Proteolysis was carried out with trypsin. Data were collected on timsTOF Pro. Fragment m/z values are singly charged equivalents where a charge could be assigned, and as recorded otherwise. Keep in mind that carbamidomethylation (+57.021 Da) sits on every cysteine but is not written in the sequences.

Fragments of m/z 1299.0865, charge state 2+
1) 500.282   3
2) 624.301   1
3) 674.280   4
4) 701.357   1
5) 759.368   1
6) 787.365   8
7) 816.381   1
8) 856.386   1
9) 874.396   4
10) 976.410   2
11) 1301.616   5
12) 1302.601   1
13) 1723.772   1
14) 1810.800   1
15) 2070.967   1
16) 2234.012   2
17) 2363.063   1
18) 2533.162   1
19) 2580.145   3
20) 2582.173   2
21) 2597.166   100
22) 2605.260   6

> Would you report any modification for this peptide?
Yes, modified as follows: oxidation on M9.

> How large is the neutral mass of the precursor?
Computed: 2596.158 Da. Method: (m/z − 1.00728) × 2.

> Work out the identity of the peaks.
[(500.282, "y4"), (701.357, "y6 +NS"), (816.381, "y7 +D"), (976.410, "y8 +C"), (1723.772, "y14"), (1810.800, "y15 +S"), (2070.967, "y17 +FI"), (2234.012, "y18 +Y"), (2363.063, "y19 +E"), (674.280, "b5"), (787.365, "b6 +I"), (874.396, "b7 +S"), (856.386, "b7-H2O"), (759.368, "a6"), (2597.166, "precursor")]

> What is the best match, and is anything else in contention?
1. YAEYFISPM(ox)LQYVCDNSPEVR (99%)

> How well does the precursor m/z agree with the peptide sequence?
theoretical_mz=1299.0880; error=-1.1 ppm.

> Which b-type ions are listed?
b5, b6 and b7.

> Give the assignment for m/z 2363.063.
Peak m/z 2363.063 -> y19: the last 19 residues (EYFISPMLQYVCDNSPEVR), charge 1+.

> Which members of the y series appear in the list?
y4, y6, y7, y8, y14, y15, y17, y18 and y19.